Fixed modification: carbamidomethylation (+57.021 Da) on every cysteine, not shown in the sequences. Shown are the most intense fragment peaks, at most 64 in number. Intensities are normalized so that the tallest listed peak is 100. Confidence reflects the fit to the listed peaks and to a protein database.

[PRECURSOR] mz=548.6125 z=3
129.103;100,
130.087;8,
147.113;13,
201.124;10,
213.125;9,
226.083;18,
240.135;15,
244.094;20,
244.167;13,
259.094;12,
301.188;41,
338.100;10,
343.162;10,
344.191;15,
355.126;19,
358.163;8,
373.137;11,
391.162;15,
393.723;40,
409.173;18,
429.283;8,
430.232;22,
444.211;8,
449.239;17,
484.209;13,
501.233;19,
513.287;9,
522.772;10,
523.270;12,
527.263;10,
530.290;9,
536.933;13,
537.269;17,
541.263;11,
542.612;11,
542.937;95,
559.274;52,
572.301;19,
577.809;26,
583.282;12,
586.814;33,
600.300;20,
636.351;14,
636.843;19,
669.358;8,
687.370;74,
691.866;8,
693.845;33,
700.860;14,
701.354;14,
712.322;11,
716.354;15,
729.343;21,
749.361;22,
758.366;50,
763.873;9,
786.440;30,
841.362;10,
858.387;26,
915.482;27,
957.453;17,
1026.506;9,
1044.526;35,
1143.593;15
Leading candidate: KENEVEEVKEEGPK, confident
Calculated mass: 1642.8050 Da
Mass error: +6.5 ppm
Matched intensity: 79%
Bonds covered: 12 of 13
Protein match: SERPINE1 mRNA-binding protein 1 (SERBP1, Q8NC51)
Order taken from the database: N3-E4
Fragment assignments:
| m/z | ion |
|---|---|
| 147.11 | y_1 +K |
| 244.17 | y_2 +P |
| 301.19 | y_3 +G |
| 430.23 | y_4 +E |
| 559.27 | y_5 +E |
| 687.37 | y_6 +K |
| 344.19 | y_6 2+ |
| 786.44 | y_7 +V |
| 393.72 | y_7 2+ |
| 915.48 | y_8 +E |
| 1044.53 | y_9 +E |
| 522.77 | y_9 2+ |
| 1143.59 | y_10 +V |
| 572.30 | y_10 2+ |
| 693.85 | y_12 2+ +NE |
| 758.37 | y_13 2+ +E |
| 501.23 | b_4 |
| 600.30 | b_5 +V |
| 729.34 | b_6 +E |
| 858.39 | b_7 +E |
| 957.45 | b_8 +V |
| 749.36 | b_13 2+ |
| 129.10 | y_1-H2O |
| 130.09 | y_1-NH3 |
| 541.26 | y_5-H2O |
| 669.36 | y_6-H2O |
| 449.24 | y_8-H2O 2+ |
| 1026.51 | y_9-H2O |
| 240.14 | b_2-H2O |
| 484.21 | b_4-NH3 |
| 712.32 | b_6-NH3 |
| 841.36 | b_7-NH3 |
| 701.35 | a_6 |
| 542.61 | precursor-H2O 3+ |
| 542.94 | precursor-NH3 3+ |
| 226.08 | internal EN-H2O |
| 244.09 | internal EN |
| 259.09 | internal EE |
| 343.16 | internal NEV |
| 355.13 | internal ENE-H2O |
| 358.16 | internal EVE |
| 373.14 | internal ENE |
| 444.21 | internal KEEG |
| 523.27 | y_9 2+ iso1 |

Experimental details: The material is from Homo sapiens. The method of fragmentation was HCD.